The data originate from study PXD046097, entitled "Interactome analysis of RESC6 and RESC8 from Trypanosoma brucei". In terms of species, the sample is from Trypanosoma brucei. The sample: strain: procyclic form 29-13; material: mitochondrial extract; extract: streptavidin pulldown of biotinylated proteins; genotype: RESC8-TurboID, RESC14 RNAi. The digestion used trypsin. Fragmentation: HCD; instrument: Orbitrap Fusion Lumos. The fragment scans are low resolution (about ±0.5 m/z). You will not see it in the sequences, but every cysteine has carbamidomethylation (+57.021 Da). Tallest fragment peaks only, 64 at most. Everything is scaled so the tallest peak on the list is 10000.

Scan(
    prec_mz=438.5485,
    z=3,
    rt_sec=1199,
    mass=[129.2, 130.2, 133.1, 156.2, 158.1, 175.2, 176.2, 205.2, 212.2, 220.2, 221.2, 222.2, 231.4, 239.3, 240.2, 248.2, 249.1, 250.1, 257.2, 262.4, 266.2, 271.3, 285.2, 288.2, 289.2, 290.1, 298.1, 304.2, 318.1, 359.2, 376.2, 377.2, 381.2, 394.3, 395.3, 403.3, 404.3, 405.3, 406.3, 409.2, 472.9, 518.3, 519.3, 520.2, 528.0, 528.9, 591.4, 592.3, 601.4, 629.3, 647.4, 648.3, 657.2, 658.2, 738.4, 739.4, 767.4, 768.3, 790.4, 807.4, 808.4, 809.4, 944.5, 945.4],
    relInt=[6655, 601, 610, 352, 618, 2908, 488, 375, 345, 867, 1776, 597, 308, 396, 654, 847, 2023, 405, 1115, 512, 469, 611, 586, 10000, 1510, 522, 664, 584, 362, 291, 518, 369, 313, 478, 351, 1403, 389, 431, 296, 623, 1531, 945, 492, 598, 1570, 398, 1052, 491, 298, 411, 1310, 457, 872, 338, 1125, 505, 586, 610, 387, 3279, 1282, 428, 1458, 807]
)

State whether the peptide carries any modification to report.
No modifications to list.

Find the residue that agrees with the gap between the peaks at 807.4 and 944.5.
Taking the difference yields 137.1, in agreement with histidine (H), residue mass 137.1.

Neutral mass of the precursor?
The m/z less the proton mass (1.00728), all multiplied by 3, is 1312.624 Da.

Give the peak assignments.
158.1 [y1-NH3], 175.2 [y1], 271.3 [y2-NH3], 288.2 [y2], 403.3 [y3], 472.9 [y7^2], 518.3 [y4], 528.0 [y8-H2O^2], 629.3 [y5-H2O], 647.4 [y5], 648.3 [y5+i], 807.4 [y6], 808.4 [y6+i], 944.5 [y7], 945.4 [y7+i]

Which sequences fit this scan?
{"LKQHCEDDLR": "confident"}

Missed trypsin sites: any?
No cut occurred after K2, so the count is 1.

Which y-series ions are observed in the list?
y1, y2, y3, y4, y5, y6 and y7.

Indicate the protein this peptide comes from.
69 kDa paraflagellar rod protein (PFRA, P22225), residues 290 to 299; number of other genes with the same peptide: 1.

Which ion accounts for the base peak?
m/z 288.2 is labelled y2, which refers to the last 2 residues (LR), charge 1+.